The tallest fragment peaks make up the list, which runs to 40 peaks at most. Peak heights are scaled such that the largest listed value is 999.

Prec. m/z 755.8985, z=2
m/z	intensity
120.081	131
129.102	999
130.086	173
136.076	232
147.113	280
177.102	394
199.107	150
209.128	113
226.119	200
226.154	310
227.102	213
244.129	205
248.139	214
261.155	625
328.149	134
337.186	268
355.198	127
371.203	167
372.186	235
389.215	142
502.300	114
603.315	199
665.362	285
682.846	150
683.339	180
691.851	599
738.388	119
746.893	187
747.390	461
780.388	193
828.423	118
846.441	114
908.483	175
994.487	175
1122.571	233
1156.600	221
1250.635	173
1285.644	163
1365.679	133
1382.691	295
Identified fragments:
- 147.11: y1
- 261.16: y2
- 389.22: y3
- 502.30: y4
- 665.36: y5
- 780.39: y6
- 908.48: y7
- 1156.60: y9
- 1285.64: y10
- 1382.69: y11
- 691.85: y11 2+
- 226.15: b2
- 355.20: b3
- 603.32: b5
- 846.44: b7
- 1250.64: b10
- 682.85: b11 2+
- 129.10: y1-H2O
- 130.09: y1-NH3
- 244.13: y2-NH3
- 371.20: y3-H2O
- 372.19: y3-NH3
- 1365.68: y11-NH3
- 683.34: y11-NH3 2+
- 209.13: b2-NH3
- 337.19: b3-H2O
- 828.42: b7-H2O
- 746.89: precursor-H2O 2+
- 747.39: precursor-NH3 2+
- 199.11: PE-CO internal
- 227.10: PE internal
- 328.15: PET internal
- 120.08: immonium F
- 136.08: immonium Y
Rank 1: KPETFKDYLQNK
Probability correct: 99%
Runners-up: none
Intensity explained: 86%; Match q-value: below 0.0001; Residues the ladder does not order: T4-F5

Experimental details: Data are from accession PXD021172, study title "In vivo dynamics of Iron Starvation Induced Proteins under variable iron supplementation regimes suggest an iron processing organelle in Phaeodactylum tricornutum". The sample material stems from Phaeodactylum tricornutum. Digest: trypsin. Mass spectrometer used: Q Exactive Plus.